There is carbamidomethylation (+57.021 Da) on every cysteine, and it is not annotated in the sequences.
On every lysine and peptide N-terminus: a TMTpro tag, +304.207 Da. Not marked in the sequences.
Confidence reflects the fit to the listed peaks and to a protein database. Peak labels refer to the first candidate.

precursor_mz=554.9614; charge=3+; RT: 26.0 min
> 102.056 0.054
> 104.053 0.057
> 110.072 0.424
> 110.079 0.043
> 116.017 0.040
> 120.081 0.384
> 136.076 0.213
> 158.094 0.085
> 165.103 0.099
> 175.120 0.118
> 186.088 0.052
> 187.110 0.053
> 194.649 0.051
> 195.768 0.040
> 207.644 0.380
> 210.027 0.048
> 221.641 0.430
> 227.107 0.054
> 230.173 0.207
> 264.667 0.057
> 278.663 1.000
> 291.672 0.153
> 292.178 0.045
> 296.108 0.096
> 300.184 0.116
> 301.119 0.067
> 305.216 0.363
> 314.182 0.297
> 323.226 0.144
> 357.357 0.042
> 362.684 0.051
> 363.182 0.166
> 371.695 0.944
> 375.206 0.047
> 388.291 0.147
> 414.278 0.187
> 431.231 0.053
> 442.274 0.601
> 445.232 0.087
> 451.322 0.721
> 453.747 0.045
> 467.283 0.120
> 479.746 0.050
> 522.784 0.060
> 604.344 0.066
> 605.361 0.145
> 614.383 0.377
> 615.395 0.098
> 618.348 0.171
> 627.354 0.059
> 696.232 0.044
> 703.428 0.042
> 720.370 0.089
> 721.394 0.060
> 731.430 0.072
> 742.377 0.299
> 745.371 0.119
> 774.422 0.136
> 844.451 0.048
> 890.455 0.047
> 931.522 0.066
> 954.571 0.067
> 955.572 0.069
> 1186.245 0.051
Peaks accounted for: imm. H (110.072); imm. F (120.081); imm. Y (136.076); int(NA-CO) (158.094); int(NA) (186.088); b1++ (221.641); b2++ (278.663); tag ion (305.216); b3++ (314.182); b4-NH3++ (363.182); b4++ (371.695); a1 (414.278); b1 (442.274); b5++ (445.232); y1 (451.322); y2 (614.383); b3 (627.354); b4 (742.377); y3 (774.422)
Best match: HNADFCYK
Match confidence: 99%
Mods: only the fixed ones | Calculated mass: 1661.8481 Da | Precursor error: +8.6 ppm | From protein: Sorbitol dehydrogenase (Sord, Q64442) | Protein positions: 135-142 | Precursor neutral mass: 1661.862 Da

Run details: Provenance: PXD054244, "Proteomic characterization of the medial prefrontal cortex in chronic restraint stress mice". Organism of origin: Mus musculus. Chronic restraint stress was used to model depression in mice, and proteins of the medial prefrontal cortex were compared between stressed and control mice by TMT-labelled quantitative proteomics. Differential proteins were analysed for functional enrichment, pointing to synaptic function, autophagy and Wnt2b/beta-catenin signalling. Sample details: material: medial prefrontal cortex. Proteolysis was carried out with trypsin. These spectra were measured on Orbitrap Fusion Lumos.